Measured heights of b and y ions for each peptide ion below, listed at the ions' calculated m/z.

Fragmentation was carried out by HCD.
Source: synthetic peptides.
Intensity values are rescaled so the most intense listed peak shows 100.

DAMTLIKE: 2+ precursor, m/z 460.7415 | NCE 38
148.060 13 y1
187.071 34 b2
276.155 100 y2
318.112 6 b3
389.239 26 y3
419.159 6 b4
502.324 10 y4
603.371 19 y5
734.412 5 y6

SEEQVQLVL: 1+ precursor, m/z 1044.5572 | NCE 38
217.082 100 b2
231.170 6 y2
346.124 66 b3
474.183 59 b4
573.251 28 b5
701.310 2 b6
814.394 2 b7

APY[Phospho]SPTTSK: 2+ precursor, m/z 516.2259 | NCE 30
147.113 7 y1
169.097 5 b2
234.145 8 y2
335.193 3 y3
412.127 1 b3
480.707 100 y8^2
499.159 4 b4
533.293 5 y5
620.325 5 y6
697.259 1 b6
863.355 17 y7
960.407 4 y8